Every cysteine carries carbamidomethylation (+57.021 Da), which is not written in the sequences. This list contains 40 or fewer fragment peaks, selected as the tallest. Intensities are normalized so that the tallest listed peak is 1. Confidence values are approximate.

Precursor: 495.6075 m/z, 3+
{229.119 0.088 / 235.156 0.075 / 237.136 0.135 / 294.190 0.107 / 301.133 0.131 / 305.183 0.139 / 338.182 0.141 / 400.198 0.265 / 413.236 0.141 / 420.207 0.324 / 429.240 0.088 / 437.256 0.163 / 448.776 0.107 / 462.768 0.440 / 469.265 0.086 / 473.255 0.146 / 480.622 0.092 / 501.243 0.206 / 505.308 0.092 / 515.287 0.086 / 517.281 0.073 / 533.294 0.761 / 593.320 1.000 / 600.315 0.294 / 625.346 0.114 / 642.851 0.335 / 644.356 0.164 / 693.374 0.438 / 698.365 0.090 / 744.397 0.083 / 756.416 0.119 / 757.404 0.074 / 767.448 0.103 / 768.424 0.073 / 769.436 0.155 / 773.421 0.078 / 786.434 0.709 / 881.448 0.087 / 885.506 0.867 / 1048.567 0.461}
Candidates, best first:
* VTVHYVGT(-18.01)LLDGTK | 0.85
Chemical formula: C68H109N17O20 | Calculated monoisotopic mass: 1483.8035 Da | Precursor mass error: -1.9 ppm | Intensity explained: 74% | Bonds covered: 10 of 13 | Precursor neutral mass: 1483.801 Da
Labelled peaks:
* 305.18 = y(3) +GTK
* 420.21 = y(4) +D
* 533.29 = y(5) +L
* 786.43 = y(8) +GT(-18.01)L
* 885.51 = y(9) +V
* 1048.57 = y(10) +Y
* 593.32 = y(11) 2+ +H
* 642.85 = y(12) 2+ +V
* 693.37 = y(13) 2+ +T
* 437.26 = b(4)
* 600.32 = b(5) +Y
* 756.42 = b(7) +VG
* 515.29 = y(5)-H2O
* 768.42 = y(8)-H2O
* 229.12 = internal-LD
* 237.14 = internal-VH
* 301.13 = internal-HY
* 338.18 = internal-TVH
* 400.20 = internal-VHY
* 501.24 = internal-TVHY

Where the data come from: In terms of species, the sample is from Adineta vaga. Conditions of this sample: material: whole animal soluble protein extract. Cleavage enzyme: trypsin. Instrument of acquisition: timsTOF Pro.